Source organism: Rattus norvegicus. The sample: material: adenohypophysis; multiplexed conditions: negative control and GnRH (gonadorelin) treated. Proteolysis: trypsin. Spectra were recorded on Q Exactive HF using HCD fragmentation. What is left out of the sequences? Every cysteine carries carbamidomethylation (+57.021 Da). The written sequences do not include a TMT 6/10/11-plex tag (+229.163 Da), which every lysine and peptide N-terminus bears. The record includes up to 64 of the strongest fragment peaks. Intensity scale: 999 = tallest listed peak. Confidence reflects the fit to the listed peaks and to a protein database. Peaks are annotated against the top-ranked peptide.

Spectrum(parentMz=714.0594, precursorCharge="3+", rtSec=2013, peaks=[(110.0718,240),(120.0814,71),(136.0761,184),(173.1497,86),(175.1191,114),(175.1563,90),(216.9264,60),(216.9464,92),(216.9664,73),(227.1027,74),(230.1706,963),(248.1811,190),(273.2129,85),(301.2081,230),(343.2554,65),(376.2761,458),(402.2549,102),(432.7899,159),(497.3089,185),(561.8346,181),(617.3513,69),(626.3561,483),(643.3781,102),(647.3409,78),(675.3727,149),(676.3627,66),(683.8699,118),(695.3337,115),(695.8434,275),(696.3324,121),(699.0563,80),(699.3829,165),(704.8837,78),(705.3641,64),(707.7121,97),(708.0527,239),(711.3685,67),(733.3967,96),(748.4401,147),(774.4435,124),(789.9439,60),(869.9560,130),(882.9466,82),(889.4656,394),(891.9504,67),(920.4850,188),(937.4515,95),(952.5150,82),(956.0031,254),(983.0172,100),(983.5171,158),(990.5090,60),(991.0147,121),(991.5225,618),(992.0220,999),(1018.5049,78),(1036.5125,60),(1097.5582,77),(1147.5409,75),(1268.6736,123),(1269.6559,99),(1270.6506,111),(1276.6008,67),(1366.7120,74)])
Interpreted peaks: 376.2761 (y1+), 432.7899 (y3++), 497.3089 (y4++), 561.8346 (y5++), 626.3561 (y6++), 1366.7120 (y7+), 683.8699 (y7++), 733.3967 (y8++), 789.9439 (y9++), 869.9560 (y10++), 920.4850 (y11++), 301.2081 (b1+), 402.2549 (b2+), 675.3727 (b4+), 774.4435 (b5+), 889.4656 (b6+), 1018.5049 (b7+), 1147.5409 (b8+), 1276.6008 (b9+), 882.9466 (b11++), 617.3513 (y6-H2O++), 273.2129 (a1+), 990.5090 (a7+), 708.0527 (p-H2O+++), 230.1706 (whole tag)
Call: ATCLVDEEEMKK (99%)
Explained intensity: 46% | Bonds covered: 10 of 11 | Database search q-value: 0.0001 | Precursor neutral mass: 2139.156 Da | Residues whose order the peaks leave open: M10-K11